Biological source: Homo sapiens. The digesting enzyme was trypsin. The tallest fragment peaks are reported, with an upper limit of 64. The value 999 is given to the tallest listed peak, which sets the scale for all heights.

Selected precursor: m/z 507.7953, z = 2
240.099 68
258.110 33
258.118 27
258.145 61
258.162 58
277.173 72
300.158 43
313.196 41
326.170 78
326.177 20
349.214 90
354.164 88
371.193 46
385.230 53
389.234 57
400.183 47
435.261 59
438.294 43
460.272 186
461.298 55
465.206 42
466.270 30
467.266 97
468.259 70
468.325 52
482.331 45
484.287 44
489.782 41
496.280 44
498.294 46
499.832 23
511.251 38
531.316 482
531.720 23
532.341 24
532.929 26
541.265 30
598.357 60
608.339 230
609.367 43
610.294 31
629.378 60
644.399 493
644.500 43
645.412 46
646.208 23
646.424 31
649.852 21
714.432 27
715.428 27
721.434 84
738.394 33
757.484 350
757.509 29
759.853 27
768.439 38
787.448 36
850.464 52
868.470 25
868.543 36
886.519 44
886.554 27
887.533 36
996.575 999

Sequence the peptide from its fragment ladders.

The precursor is at m/z 507.7953, its charge is 2+, and its neutral mass is 1013.576 Da.

y series | from C-terminus | start H2O + H+ (19.018):
y ion 389.234: +370.216 = a gap of unknown composition
y ion 460.272: +71.038 = A
y ion 531.316: +71.044 = A
y ion 644.399: +113.083 = L/I
y ion 757.484: +113.085 = L/I
y ion 886.519: +129.035 = E
Gap from the last y ion to MH+: 128.06 = Q

b-ion series, N-terminus onward, starting at 1.007 (a proton):
b2 258.110: +257.103 = possibly A + W, or C(+57.02) + P, or E + Q
b3 371.193: +113.083 = L/I
b ion 868.470: +497.277 = a gap of unknown composition
Final b -> MH+ less water: 128.10 = K

Between the cleavages of b 868.470 and y 389.234, by the precursor mass: 242.11 = possibly E + L/I, or N + Q

Reading, N- to C-terminus: QELLAA(242.11 Da)K (unresolved stretches are given as masses). L = Leu or Ile.

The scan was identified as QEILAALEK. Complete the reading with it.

- LE: calculated 242.127, observed 242.11
Calculated mass 1013.576 Da; observed 1013.576 Da.

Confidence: confident
Fragment assignments: 240.10 is b2-H2O, 258.11 is b2, 258.15 is y2-H2O, 354.16 is b3-NH3, 371.19 is b3, 389.23 is y3, 435.26 is y8-NH3++, 460.27 is y4, 466.27 is b4-H2O, 531.32 is y5, 608.34 is b6-H2O, 644.40 is y6, 721.43 is b7-H2O, 757.48 is y7, 850.46 is b8-H2O, 868.47 is b8, 886.52 is y8